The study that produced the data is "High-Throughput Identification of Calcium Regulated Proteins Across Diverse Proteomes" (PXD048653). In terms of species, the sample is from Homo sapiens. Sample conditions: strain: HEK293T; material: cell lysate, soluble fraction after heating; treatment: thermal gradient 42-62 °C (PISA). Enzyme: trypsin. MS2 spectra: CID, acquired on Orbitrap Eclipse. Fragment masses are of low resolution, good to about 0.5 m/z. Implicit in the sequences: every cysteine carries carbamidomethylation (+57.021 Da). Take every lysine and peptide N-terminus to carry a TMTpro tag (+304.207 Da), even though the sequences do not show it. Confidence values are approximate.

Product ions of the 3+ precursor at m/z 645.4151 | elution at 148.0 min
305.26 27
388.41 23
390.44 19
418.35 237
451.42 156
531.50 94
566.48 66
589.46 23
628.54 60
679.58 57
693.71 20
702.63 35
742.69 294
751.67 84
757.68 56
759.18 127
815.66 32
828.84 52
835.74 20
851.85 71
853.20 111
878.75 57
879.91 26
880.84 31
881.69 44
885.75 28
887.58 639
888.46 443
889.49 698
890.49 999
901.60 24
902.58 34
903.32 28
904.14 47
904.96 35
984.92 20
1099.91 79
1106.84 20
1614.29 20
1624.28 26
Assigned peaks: 451.42 y1 +K, 566.48 y2 +D, 679.58 y3 +L, 835.74 y4 +R, 1106.84 y7 +GVD, 589.46 y8++ +A, 702.63 y10++ +LL, 759.18 y11++ +L, 531.50 b2 +LL, 757.68 b4 +LL, 828.84 b5 +A, 885.75 b6 +G, 984.92 b7 +V, 1099.91 b8 +D, 628.54 b9++ +R, 742.69 b11++ +LD, 693.71 y10-H2O++, 390.44 a1, 418.35 b1 or y4++
Possible identities:
1. LLLLAGVDRLDK: 0.99
Mods: only the fixed ones
Elemental formula: C76[13C]14H158N18[15N]4O23
Matched intensity: 29%
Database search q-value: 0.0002
Source protein: Protein phosphatase methylesterase 1 (PPME1, Q9Y570)
Protein positions: 317-328